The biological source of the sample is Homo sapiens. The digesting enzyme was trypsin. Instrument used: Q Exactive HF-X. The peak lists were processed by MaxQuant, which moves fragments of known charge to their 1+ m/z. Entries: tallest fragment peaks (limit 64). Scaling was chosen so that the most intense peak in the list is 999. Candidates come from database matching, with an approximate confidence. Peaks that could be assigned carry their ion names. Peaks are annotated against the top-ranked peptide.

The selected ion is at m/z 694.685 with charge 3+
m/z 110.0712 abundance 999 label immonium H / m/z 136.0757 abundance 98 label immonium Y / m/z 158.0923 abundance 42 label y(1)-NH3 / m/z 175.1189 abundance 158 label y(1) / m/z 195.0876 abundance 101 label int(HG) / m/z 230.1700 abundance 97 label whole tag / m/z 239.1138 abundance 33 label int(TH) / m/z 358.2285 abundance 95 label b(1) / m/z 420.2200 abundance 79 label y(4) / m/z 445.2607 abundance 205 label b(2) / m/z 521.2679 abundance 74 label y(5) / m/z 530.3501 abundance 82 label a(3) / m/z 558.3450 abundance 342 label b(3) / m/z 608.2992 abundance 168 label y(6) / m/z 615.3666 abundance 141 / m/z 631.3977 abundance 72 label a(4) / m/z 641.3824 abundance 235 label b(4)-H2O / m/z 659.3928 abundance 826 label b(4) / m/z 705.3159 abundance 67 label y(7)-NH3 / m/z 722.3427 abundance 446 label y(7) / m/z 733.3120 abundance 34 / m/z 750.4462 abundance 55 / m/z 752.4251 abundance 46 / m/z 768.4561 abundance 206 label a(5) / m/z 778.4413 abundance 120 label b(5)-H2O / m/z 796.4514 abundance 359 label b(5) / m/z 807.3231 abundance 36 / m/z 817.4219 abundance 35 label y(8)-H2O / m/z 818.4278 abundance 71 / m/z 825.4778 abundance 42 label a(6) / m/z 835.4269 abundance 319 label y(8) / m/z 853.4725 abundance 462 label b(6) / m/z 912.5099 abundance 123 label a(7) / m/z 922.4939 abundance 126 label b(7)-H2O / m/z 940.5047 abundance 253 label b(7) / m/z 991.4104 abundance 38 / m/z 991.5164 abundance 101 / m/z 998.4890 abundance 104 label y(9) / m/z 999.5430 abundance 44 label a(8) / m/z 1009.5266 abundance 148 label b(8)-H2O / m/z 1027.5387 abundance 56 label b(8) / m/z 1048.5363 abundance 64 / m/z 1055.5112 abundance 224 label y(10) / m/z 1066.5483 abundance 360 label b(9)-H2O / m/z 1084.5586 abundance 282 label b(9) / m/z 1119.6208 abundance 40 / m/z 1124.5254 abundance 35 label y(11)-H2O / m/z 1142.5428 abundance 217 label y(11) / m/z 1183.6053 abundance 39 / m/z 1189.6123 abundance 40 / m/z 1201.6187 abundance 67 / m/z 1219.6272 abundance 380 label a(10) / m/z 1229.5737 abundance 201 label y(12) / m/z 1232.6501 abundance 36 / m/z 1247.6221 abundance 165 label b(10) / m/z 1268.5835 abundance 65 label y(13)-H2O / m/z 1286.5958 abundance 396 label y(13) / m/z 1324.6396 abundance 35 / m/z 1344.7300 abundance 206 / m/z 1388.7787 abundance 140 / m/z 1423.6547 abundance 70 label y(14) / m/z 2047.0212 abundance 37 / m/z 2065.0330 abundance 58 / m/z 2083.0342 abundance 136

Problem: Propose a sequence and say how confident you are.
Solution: (+229.16)-QSLTHGSSGYINSTGSTR
Probability correct: 99%
Competing matches: none in contention

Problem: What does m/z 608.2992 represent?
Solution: m/z 608.2992 is assigned as y(6), that is, the last 6 residues (STGSTR), charge 1+.

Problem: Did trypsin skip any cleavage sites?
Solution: Missed cleavages: none.